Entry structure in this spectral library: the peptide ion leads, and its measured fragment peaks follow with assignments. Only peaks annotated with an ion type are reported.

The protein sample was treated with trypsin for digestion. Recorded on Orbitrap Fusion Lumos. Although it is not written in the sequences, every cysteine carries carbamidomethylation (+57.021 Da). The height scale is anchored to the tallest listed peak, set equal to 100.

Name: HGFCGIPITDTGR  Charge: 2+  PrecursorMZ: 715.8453
110.071	100	imm. H
167.093	12	a2
175.119	12	y1
195.087	77	b2
324.145	44	b3-H2O
333.187	82	y3
342.155	27	b3
365.128	9	int. GFC
448.216	6	y4
502.183	9	b4
549.262	10	y5
559.207	10	b5
644.297	15	a6
672.288	19	b6
759.399	59	y7
929.507	13	y9
Match confidence: very strong

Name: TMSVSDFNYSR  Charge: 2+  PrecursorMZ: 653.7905
104.053	2	imm. M
120.081	1	imm. F
159.112	11	int. SV-CO
175.119	5	y1
187.107	4	int. SV
201.069	2	int. MS-H2O
205.100	54	a2
219.079	2	int. MS
233.095	22	b2
262.118	2	int. FN
262.150	3	y2
302.116	23	b3-H2O
320.127	13	b3
408.189	1	y3-NH3
425.215	3	y3
464.175	2	int. SDFN
522.230	2	y4-NH3
539.255	7	y4
686.325	38	y5
801.351	16	y6
870.373	2	y7-H2O
871.361	3	y7-NH3
888.382	79	y7
987.451	24	y8
1056.470	10	y9-H2O
1074.483	100	y9
1205.518	1	y10
Match confidence: very strong

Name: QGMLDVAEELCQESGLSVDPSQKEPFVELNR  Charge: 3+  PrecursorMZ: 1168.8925
101.071	3	a1
104.052	5	imm. M
133.043	2	imm. C(cam)
168.077	3	b2-H2O
169.060	2	b2-NH3
175.119	5	y1
186.087	7	b2
187.107	2	int. SV
201.086	2	int. AE
229.118	3	int. LD
289.097	3	int. CQ
289.161	4	y2
295.141	2	int. PSQ-H2O
299.115	2	b3-H2O
300.100	11	b3-NH3
313.152	2	int. PSQ
317.127	18	b3
330.129	4	int. AEE
360.158	3	int. MLD
402.243	10	y3
412.204	2	b4-H2O
413.186	7	b4-NH3
418.137	3	int. CQE
441.244	3	int. PSQK
527.229	9	b5-H2O
528.213	22	b5-NH3
531.290	7	y4
545.240	5	b5
627.281	6	b6-NH3
697.345	2	b7-H2O
698.325	3	b7-NH3
827.370	5	b8-NH3
857.446	3	y7-NH3
874.476	60	y7
957.989	3	y17^2
1001.511	4	y18^2
1003.519	19	y8
1131.623	8	y9
1259.667	3	y10
1346.698	3	y11
1426.722	4	y12-NH3
1443.755	100	y12
1558.769	10	y13
Match confidence: very strong

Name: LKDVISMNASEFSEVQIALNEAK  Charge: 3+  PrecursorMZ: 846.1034
102.054	6	imm. E
120.081	31	imm. F
129.102	23	y1-H2O
147.112	7	y1
199.071	6	int. SE-H2O
201.123	7	y2-NH3
217.081	12	int. SE
218.149	14	y2
228.133	12	int. VQ
244.092	8	int. NE
317.127	7	int. MNA
328.187	5	int. DVI
329.183	8	y3-H2O
346.138	7	int. SEF-H2O
347.191	6	y3
357.214	8	b3
364.150	5	int. SEF
404.160	7	int. SMNA
428.214	9	int. ALNE
444.208	6	y4-NH3
456.277	14	b4
461.234	39	y4
484.276	8	y9-H2O^2
569.368	13	b5
574.322	31	y5
645.355	69	y6
758.439	50	y7
868.478	9	y8-H2O
869.472	34	y8-NH3
886.498	47	y8
901.477	6	b8
972.510	6	b9
985.557	16	y9
1059.535	6	b10
1114.602	10	y10
1186.581	100	b22-H2O^2
1201.639	17	y11
1335.671	12	b12
Match confidence: very strong